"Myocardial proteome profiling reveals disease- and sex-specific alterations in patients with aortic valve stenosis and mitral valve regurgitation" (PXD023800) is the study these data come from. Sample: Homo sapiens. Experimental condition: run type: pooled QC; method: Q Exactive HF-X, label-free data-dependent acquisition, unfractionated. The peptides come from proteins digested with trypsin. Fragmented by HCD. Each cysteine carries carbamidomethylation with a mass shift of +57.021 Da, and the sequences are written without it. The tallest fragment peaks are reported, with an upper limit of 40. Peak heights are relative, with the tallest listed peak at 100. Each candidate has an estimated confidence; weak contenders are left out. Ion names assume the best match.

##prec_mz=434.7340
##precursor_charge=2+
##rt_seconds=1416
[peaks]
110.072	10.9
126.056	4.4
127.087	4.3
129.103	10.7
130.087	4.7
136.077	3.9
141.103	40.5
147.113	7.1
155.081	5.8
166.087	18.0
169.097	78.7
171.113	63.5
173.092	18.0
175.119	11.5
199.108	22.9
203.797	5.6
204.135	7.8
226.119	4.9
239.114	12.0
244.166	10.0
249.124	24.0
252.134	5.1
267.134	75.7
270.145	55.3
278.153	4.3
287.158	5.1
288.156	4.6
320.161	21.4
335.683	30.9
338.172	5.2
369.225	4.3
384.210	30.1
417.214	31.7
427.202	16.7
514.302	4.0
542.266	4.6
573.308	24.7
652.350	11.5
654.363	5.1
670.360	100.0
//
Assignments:
y1 +K: 147.11
y2 +P: 244.17
y5 +PMT: 573.31
y5 2+: 287.16
y6 +P: 670.36
y6 2+: 335.68
y7 2+ +P: 384.21
b2 +TP: 199.11
y1-H2O: 129.10
y1-NH3: 130.09
y6-H2O: 652.35
b3-H2O: 278.15
a2: 171.11
internal PPMT: 427.20
Best match: TPPPMTPK
Match confidence: almost certain
Alternative assignments: none in contention
Modified residues: none | Calculated mass: 867.4524 Da | Error: +1.2 ppm | Intensity explained: 42% | Backbone bonds with an ion: 5 of 7 | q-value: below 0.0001 | Protein: Synaptopodin 2-like protein (SYNPO2L, Q9H987) | Organism: Homo sapiens | Precursor neutral mass: 867.453 Da | Order taken from the database: P4-T6